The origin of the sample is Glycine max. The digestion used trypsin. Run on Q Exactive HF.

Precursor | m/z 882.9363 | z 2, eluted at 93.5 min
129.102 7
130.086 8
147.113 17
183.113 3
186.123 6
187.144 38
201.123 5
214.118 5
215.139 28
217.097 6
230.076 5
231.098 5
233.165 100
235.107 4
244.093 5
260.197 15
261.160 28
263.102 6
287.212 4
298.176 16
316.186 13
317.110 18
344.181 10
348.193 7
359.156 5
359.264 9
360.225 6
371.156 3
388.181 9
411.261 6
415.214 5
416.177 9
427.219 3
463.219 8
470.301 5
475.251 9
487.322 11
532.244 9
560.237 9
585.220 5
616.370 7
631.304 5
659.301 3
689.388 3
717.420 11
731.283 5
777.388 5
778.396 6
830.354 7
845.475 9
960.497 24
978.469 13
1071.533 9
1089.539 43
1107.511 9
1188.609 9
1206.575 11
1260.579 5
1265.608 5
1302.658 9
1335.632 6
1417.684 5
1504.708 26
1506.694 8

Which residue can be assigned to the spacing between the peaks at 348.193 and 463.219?
Gap 115.026: aspartate (D), residue mass 115.027.

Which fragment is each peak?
{"y1 +K": 147.113, "y2 +L": 260.197, "y3 +V": 359.264, "y4 +Q": 487.322, "y5 +E": 616.370, "y6 +T": 717.420, "y7 +Q": 845.475, "y8 +D": 960.497, "y9 +E": 1089.539, "y10 +V": 1188.609, "y11 +N": 1302.658, "y12 +D": 1417.684, "y13 +S": 1504.708, "b2 +FI": 261.160, "b3 +S": 348.193, "b4 +D": 463.219, "y1-H2O": 129.102, "y1-NH3": 130.086, "y4-NH3": 470.301, "y9-H2O": 1071.533, "b5-NH3": 560.237, "b6-NH3": 659.301, "a2": 233.165, "int IS-H2O": 183.113, "int NV-CO": 186.123, "int IS": 201.123, "int NV": 214.118, "int DN": 230.076, "int TE": 231.098, "int DQ": 244.093, "int SDN": 317.110, "int QTE": 359.156, "int SDNV": 416.177}

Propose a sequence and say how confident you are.
FISDNVEDQTEQVLK (prob. 99%)

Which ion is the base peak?
For m/z 233.165, the assignment is a2: the first 2 residues (FI), charge 1+, minus CO.

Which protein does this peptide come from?
Uncharacterized protein (LOC100785544, I1KY80), residues 104 to 118 (not unique: other genes encoding it, 1).

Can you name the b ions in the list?
b2, b3 and b4.

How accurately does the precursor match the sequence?
The calculated m/z comes out at 882.9362, for an error of +0.2 ppm.